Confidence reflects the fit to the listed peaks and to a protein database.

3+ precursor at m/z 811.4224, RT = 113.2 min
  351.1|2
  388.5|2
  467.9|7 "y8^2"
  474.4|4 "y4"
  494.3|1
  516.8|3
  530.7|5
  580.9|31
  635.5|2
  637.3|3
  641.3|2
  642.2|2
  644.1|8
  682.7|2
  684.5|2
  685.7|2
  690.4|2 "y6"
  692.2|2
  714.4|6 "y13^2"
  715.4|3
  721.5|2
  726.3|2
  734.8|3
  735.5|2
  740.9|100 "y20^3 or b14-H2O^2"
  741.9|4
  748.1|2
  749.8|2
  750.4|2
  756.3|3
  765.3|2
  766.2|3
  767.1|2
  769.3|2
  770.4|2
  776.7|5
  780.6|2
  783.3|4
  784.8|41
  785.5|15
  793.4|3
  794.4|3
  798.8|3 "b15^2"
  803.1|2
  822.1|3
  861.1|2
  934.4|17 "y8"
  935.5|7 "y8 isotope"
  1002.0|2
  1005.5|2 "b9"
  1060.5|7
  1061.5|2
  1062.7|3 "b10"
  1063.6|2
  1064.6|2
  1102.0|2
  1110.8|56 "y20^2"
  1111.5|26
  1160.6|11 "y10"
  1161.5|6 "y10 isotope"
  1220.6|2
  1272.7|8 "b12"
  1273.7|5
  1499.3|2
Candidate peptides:
1. VIPSQEHLTGPLPEPFTN[Deamidated]GEIR, 95%
Modified residues: deamidation on N18 | Precursor error: +2.9 ppm | Matched intensity: 50% | Bond coverage: 8 of 21 | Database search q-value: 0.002 | Precursor neutral mass: 2431.245 Da

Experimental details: Species sampled: Canis lupus familiaris. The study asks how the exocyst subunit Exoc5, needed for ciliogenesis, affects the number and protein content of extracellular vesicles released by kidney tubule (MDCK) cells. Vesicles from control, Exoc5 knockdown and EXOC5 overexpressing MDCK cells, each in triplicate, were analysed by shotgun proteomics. Sample details: strain: MDCK; material: extracellular vesicles from conditioned medium; medium: MEM with 5% exosome-depleted FBS; extract: ultracentrifugation pellet, tryptic digest. The peptides result from digestion with trypsin. Recorded on LTQ Orbitrap Elite. Fragment tolerance: 0.5 m/z.